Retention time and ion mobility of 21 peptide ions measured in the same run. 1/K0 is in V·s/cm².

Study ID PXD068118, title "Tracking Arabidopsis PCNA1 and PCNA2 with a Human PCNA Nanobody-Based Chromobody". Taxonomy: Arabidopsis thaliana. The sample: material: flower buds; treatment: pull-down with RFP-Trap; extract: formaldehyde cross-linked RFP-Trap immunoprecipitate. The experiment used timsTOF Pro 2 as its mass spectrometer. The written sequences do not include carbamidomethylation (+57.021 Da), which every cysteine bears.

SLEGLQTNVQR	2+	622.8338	23.5	0.928
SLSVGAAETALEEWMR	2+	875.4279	76.2	1.076
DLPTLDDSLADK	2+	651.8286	45.0	0.945
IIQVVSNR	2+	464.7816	20.7	0.813
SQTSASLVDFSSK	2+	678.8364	33.2	0.958
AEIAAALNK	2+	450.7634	21.0	0.800
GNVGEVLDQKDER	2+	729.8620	17.6	1.054
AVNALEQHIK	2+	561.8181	18.4	0.907
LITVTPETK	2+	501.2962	24.8	0.822
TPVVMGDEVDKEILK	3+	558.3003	44.5	0.840
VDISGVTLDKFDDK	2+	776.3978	45.8	1.065
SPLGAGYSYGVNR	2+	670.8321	27.2	0.943
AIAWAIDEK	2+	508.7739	40.3	0.842
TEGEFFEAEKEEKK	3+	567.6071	18.2	0.813
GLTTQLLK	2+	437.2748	35.5	0.803
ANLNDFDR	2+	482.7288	20.0	0.819
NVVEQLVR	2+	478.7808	34.5	0.820
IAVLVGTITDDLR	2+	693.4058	66.3	0.989
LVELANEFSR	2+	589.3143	43.0	0.892
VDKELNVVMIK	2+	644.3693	37.4	0.968
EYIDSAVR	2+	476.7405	18.5	0.825